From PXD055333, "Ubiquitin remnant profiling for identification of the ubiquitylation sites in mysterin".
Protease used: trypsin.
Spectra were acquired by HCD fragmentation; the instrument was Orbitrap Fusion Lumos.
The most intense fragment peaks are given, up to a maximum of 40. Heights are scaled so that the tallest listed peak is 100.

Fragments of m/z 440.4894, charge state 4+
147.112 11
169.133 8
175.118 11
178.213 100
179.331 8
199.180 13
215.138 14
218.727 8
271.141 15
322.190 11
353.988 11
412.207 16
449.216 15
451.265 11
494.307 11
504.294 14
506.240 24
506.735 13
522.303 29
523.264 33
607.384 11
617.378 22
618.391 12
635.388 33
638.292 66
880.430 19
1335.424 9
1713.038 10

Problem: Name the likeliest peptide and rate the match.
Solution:
- LLHGTLIMK(+114.04)DSNFR: 0.99

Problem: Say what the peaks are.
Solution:
y1	175.118
a2	199.180
int. TL	215.138
y2	322.190
a5	494.307
b5-H2O	504.294
y7++	506.240
b5	522.303
y4	523.264
b6-H2O	617.378
b6	635.388
y5	638.292
y6	880.430

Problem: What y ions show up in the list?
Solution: y1, y2, y4, y5, y6 and y7.

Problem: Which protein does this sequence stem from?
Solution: Integrator complex subunit 11 (INTS11, Q5TA45), residues 478 to 491.

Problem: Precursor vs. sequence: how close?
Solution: That is an error of +2.2 ppm, since the calculated m/z is 440.4884.

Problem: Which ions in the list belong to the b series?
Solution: b5 and b6.